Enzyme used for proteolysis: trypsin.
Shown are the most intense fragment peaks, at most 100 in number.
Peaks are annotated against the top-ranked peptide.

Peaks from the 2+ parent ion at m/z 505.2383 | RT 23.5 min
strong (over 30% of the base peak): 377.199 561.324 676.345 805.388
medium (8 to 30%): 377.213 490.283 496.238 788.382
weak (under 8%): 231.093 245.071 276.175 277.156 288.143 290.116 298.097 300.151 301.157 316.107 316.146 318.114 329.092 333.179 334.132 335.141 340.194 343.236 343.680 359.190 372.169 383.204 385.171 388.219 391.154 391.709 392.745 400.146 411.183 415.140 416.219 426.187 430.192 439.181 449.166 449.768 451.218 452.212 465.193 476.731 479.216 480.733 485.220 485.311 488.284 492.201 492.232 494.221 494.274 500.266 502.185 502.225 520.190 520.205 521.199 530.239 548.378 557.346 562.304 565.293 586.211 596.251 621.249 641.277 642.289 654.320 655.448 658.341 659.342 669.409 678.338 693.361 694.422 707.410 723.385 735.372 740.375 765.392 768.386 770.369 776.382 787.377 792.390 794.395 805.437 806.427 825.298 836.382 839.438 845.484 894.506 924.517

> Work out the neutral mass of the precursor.
(m/z − 1.00728) × 2 = 1008.462 Da.

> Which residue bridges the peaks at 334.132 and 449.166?
Gap: 115.034 | Match: aspartate (D) | Residue mass: 115.027

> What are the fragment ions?
377.199  y3 +TEK
490.283  y4 +I
561.324  y5 +A
676.345  y6 +D
805.388  y7 +E
476.731  y8 2+ +F
334.132  b3 +GFE
449.166  b4 +D
520.205  b5 +A
359.190  y3-H2O
658.341  y6-H2O
787.377  y7-H2O
502.185  b5-H2O
496.238  prec-H2O 2+
300.151  internal-DAI

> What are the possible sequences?
  GFEDAITEK, probability 99%

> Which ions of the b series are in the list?
b3, b4 and b5.

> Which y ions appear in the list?
y3, y4, y5, y6, y7 and y8.

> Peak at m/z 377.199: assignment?
Identity of m/z 377.199: y3 - the last 3 residues (TEK), charge 1+.